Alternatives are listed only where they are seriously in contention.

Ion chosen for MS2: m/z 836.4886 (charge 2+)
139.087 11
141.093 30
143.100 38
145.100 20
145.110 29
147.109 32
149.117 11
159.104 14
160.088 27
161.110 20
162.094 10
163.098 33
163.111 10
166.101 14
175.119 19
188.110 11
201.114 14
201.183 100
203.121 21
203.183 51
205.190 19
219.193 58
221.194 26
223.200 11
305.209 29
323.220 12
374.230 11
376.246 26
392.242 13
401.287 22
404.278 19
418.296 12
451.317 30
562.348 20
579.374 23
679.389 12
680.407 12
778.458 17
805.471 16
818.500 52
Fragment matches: {"y1": 451.317, "y2": 579.374, "b1": 392.242, "b4": 679.389, "b5": 778.458, "y2-NH3": 562.348, "cleaved tag": 305.209}
Candidate: [+304.2054]-SSVTVISDQK[+304.2054]
Est. probability: 0.90
Other contenders: none found
Elemental formula: C58[13C]14H126N18[15N]2O24 | Mass error: -2.3 ppm | Bond coverage: 5 of 9 | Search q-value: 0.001 | Protein match: Thioredoxin (trxA, B0JHU8) | Species: Microcystis aeruginosa | Measured neutral mass: 1670.963 Da | Residues whose order the peaks leave open: S2-T4, I6-D8

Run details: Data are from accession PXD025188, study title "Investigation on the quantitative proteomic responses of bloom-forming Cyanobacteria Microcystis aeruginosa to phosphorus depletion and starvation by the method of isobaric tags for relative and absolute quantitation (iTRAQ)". The sample derives from Microcystis aeruginosa. Sample details: strain: FACHB-905; material: cells; medium: BG-11 with varied phosphorus; time: 7 days; mixed conditions: phosphorus 5.4 mg/L (2 replicates), 0.054 mg/L (3 replicates), 0 mg/L (3 replicates); fraction: SCX fraction 6. Protease: trypsin. The instrument was Q Exactive HF, and the fragmentation method was HCD.